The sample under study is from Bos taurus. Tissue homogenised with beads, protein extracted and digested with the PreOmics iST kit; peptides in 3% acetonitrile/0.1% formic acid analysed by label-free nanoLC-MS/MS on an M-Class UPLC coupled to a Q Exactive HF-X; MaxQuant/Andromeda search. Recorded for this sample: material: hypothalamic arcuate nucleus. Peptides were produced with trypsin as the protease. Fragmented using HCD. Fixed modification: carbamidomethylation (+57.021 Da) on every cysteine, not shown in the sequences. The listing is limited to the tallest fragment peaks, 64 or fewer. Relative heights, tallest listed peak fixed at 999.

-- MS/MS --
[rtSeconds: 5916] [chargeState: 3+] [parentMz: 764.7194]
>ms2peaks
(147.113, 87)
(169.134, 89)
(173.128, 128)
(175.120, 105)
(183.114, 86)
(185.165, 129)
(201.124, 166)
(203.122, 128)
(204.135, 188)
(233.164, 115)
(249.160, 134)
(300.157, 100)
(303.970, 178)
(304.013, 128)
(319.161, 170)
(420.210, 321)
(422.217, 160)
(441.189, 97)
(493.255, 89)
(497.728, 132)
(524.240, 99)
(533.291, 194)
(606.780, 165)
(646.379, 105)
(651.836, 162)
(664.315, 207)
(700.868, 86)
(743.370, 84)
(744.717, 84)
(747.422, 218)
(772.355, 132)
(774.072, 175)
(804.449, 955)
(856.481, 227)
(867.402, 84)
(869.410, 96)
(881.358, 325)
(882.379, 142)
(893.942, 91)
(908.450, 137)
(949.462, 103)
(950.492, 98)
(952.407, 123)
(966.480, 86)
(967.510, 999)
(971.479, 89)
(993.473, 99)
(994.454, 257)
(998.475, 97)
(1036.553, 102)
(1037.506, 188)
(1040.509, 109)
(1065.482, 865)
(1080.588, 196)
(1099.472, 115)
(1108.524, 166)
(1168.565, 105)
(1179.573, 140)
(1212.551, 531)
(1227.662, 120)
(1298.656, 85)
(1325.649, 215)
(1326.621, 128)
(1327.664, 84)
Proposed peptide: ISHPDSEDLAFLYGTILTDGK
Assignment confidence: 99%
Close rivals: none close
PTMs: none | Theoretical neutral mass: 2291.1321 Da | Precursor mass error: +1.8 ppm | Organism: Bos taurus | Measured neutral mass: 2291.136 Da
Peaks accounted for:
ion	m/z
y1	147.11
a2	173.13
b2-H2O	183.11
b2	201.12
y2	204.14
int DLA	300.16
y3	319.16
y4	420.21
b8^2	441.19
b9^2	497.73
b10-H2O^2	524.24
y5	533.29
b11^2	606.78
y6	646.38
y7	747.42
y8	804.45
b8	881.36
y9-NH3	950.49
y9	967.51
b9	994.45
y19-H2O^2	1037.51
b10	1065.48
y10	1080.59
b11	1212.55
y11	1227.66
b12	1325.65